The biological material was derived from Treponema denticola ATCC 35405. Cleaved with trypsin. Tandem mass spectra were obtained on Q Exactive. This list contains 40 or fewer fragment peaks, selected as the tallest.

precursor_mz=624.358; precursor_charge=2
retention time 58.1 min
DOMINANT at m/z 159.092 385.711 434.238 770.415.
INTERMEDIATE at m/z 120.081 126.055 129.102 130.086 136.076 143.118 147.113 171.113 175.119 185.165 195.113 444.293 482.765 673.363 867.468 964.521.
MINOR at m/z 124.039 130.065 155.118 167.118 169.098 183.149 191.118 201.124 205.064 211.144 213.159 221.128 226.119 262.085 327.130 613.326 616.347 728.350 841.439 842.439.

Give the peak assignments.
175.119 [y1]; 444.293 [y4]; 616.347 [y6]; 673.363 [y7]; 770.415 [y8]; 385.711 [y8^2]; 867.468 [y9]; 434.238 [y9^2]; 964.521 [y10]; 482.765 [y10^2]; 171.113 [b2]; 143.118 [a2]; 167.118 [int PP-CO]; 183.149 [int LP-CO]; 185.165 [int VL-CO]; 195.113 [int PP]; 211.144 [int LP]; 213.159 [int VL]; 327.130 [int PGGD]

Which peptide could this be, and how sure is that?
AVLPPPGGDVIGR, 99%

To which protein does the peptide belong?
UDP-N-acetylglucosamine 1-carboxyvinyltransferase (murA, Q73Q03), residues 109 to 121.

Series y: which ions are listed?
y1, y4, y6, y7, y8, y9 and y10.

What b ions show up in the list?
b2.